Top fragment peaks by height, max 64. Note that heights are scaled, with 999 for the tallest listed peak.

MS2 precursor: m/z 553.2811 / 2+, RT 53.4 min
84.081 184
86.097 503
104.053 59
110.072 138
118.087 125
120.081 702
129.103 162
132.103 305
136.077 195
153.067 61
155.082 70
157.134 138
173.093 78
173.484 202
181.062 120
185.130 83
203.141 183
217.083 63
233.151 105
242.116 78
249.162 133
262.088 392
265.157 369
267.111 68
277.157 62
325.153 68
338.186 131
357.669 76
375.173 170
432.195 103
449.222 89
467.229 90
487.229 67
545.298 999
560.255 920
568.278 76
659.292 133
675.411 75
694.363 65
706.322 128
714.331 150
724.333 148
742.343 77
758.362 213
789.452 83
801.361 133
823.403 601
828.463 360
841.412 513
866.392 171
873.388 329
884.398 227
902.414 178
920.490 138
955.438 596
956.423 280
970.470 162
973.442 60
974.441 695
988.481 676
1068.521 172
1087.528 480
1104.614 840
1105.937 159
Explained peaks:
m/z 86.097: imm. L/I
m/z 110.072: imm. H
m/z 118.087: y(1)
m/z 120.081: imm. F
m/z 265.157: y(2)
m/z 338.186: b(3)
m/z 449.222: b(4)-H2O
m/z 467.229: b(4)
m/z 568.278: b(5)
m/z 724.333: b(7)-H2O
m/z 742.343: b(7)
m/z 823.403: b(8)-H2O
m/z 841.412: b(8)
m/z 970.470: b(9)-H2O
m/z 988.481: b(9)
Ranked matches:
#1 SLHETSSVFV, probability 99%
Modified residues: none | Formula: C49H76N12O17 | Precursor error: +2.3 ppm | Matched intensity: 29% | Bonds covered: 6 of 9 | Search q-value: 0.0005 | Observed mass: 1104.548 Da | Residues the ladder does not order: S1-H3
Further peaks fit a co-eluting peptide: NM(+15.99)LGQPGSTAL (2+), giving y(1) 132.103, y(2) 203.141, b(2) 262.088, b(3) 375.173, b(4) 432.195, y(6) 545.298, b(5) 560.255, b(7) 714.331, b(8) 801.361, b(9) 902.414

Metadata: Material from Homo sapiens was analysed. Experimental condition: run type: fraction series; strain: SK-N-MC expressing HLA-A*02:01; material: cells; health: Ewing sarcoma; treatment: untreated; extract: HLA class I peptides (bb7.2 immunoprecipitation); fraction: 9. The peptides were measured without protease digestion. The instrument was Orbitrap Fusion.